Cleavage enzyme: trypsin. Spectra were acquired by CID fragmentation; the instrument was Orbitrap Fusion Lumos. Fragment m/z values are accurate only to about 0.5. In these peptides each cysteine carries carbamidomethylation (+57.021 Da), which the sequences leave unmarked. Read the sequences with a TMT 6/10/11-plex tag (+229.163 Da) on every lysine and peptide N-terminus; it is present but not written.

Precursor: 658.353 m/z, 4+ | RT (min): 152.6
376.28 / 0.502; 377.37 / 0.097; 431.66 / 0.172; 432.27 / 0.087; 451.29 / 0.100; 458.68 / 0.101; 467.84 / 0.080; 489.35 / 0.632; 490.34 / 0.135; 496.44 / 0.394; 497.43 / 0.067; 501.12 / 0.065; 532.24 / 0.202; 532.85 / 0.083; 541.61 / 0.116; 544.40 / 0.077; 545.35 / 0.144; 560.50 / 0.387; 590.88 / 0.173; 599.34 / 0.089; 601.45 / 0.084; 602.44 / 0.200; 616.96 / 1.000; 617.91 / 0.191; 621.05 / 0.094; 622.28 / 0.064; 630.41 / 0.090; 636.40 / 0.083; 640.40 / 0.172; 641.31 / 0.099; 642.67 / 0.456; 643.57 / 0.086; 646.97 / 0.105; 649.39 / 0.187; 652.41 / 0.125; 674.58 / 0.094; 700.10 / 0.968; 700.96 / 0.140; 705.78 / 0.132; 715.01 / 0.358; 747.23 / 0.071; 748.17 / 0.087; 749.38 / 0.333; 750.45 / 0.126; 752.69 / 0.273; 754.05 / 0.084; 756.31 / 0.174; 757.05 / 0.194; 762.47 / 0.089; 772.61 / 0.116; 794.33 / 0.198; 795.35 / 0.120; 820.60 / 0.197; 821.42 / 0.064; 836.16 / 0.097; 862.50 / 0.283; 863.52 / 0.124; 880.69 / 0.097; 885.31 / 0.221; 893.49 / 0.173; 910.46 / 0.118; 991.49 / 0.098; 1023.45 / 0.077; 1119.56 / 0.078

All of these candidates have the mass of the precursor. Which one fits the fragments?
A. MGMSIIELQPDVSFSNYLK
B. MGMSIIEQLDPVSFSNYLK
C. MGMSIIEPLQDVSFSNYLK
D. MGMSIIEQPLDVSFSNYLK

B, which is MGMSIIEQLDPVSFSNYLK. The number of matched b and y ions is 12 for A, 15 for B, 12 for C and 13 for D.

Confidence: 99%
Matched peaks:
y1 376.28
y2 489.35
y3 652.41
y6++ 501.12
y7++ 544.40
y9++ 642.67
y10++ 700.10
y11++ 756.31
y12++ 820.60
y13++ 885.31
b4 636.40
b5 749.38
b6 862.50
b7 991.49
b7++ 496.44
b8 1119.56
b8++ 560.50
b9++ 616.96
b10++ 674.58
b12++ 772.61
y1 isotope 377.37
y2 isotope 490.34
b5 isotope 750.45
b6 isotope 863.52